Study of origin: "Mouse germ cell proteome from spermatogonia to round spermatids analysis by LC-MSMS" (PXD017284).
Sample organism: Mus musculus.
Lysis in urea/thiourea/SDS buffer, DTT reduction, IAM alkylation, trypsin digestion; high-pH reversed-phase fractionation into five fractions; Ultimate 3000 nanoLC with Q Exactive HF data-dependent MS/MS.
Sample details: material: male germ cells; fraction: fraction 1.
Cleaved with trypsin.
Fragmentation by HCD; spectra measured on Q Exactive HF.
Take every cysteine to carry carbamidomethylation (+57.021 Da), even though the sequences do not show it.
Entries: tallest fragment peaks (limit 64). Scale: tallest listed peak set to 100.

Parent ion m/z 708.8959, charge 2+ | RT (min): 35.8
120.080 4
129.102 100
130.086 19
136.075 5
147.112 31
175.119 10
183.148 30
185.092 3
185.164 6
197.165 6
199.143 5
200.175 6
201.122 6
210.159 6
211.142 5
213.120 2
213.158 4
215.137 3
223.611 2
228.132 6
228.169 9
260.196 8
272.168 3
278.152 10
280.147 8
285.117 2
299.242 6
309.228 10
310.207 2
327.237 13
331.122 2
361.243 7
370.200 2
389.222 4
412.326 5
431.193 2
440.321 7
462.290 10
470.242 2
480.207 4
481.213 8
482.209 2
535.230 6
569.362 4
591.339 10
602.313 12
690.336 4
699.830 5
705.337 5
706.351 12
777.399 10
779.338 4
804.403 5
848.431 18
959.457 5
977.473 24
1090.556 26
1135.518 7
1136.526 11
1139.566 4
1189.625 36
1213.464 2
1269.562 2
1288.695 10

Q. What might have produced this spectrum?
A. KVVLEAADETTLK
ID confidence: high, 99%

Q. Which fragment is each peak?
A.
129.102 → y1-18
130.086 → y1-17
147.112 → y1
185.164 → VL-28 internal
199.143 → VV internal
200.175 → a2
210.159 → b2-18
211.142 → b2-17
213.158 → VL internal
215.137 → TL internal
228.169 → b2
260.196 → y2
299.242 → a3
309.228 → b3-18
310.207 → b3-17
327.237 → b3
361.243 → y3
412.326 → a4
440.321 → b4
462.290 → y4
569.362 → b5
777.399 → y7
848.431 → y8
959.457 → y9-18
977.473 → y9
1090.556 → y10
1189.625 → y11
1288.695 → y12

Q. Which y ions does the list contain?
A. y1, y2, y3, y4, y7, y8, y9, y10, y11 and y12.

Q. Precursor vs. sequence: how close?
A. Taking 708.9009 as the calculated m/z, the error equals -7.0 ppm.

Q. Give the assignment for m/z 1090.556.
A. Identity of m/z 1090.556: y10 - the last 10 residues (LEAADETTLK), charge 1+.

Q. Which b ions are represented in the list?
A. b2, b3, b4 and b5.